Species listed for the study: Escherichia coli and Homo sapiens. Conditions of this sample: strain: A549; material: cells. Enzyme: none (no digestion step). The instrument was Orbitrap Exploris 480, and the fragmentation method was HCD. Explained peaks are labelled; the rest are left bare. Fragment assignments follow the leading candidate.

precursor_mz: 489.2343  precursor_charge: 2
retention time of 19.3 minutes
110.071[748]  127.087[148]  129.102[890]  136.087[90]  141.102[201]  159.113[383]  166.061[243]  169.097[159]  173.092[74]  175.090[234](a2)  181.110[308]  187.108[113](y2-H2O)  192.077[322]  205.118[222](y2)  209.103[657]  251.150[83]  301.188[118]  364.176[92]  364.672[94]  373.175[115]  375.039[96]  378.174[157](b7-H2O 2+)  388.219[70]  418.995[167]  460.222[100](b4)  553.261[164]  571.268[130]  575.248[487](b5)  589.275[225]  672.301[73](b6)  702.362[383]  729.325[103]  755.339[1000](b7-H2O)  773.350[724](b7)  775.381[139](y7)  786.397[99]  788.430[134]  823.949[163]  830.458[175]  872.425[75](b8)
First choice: AMKEDPTVS (99%)
Error: +0.5 ppm
Share of listed intensity explained: 33%
Bond coverage: 6 of 8
Source protein: Glutathione S-transferase omega-1 (GSTO1, P78417)
Position in protein: 205-213
Neutral mass: 976.454 Da
Residues whose order the peaks leave open: A1-M2, K3-E4